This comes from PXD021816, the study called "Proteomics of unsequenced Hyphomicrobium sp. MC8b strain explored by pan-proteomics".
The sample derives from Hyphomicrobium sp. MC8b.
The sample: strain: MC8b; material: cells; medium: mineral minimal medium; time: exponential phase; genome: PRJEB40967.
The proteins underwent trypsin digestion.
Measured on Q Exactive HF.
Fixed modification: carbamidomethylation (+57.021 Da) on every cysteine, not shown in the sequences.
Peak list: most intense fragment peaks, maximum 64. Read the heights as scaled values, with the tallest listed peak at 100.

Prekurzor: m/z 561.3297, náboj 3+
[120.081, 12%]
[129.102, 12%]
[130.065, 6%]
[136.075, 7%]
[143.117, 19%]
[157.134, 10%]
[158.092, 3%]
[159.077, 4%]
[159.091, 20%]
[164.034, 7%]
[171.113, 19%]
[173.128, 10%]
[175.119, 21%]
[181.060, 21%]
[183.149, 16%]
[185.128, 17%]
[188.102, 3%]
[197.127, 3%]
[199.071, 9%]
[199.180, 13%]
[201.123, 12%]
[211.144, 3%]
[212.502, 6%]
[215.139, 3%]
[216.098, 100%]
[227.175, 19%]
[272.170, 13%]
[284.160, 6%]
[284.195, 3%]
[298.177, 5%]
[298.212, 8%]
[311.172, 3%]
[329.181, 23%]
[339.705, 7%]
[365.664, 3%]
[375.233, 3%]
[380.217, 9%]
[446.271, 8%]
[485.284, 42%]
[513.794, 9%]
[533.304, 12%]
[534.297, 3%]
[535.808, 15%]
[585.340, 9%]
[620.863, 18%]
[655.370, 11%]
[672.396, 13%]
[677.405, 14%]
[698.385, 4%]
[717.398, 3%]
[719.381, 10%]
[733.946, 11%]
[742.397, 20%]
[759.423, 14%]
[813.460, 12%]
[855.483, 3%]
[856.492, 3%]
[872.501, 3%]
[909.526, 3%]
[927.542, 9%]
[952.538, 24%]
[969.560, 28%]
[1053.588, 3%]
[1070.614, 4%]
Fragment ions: 175.119 y1, 272.170 y2, 672.396 y5, 759.423 y6, 380.217 y6²⁺, 872.501 y7, 969.560 y8, 485.284 y8²⁺, 1070.614 y9, 535.808 y9²⁺, 585.340 y10²⁺, 620.863 y11²⁺, 677.405 y12²⁺, 733.946 y13²⁺, 216.098 b2, 329.181 b3, 158.092 y1-NH3, 655.370 y5-NH3, 742.397 y6-NH3, 855.483 y7-NH3, 952.538 y8-NH3, 1053.588 y9-NH3, 199.071 b2-NH3, 311.172 b3-H2O, 188.102 a2, 143.117 int AV-CO, 157.134 int LA-CO, 171.113 int AV, 173.128 int VT-CO, 183.149 int PI-CO, 185.128 int LA, 199.180 int LL-CO, 201.123 int VT, 211.144 int PI, 227.175 int LL, 284.195 int LAV, 298.177 int VTP, 298.212 int LLA, 120.081 imm. F, 856.492 y7-NH3+i
Likeliest peptide: SQLLAVTPISPFRPR
Estimated confidence: 0.99
Mods: none | Formula: C77H128N22O20 | Monoisotopic mass: 1680.9675 Da | Matched intensity: 76% | Bond coverage: 11 of 14 | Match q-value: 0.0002 | From protein: NAD kinase (nadK, A0A1I7NBD4) | Position in protein: 175-189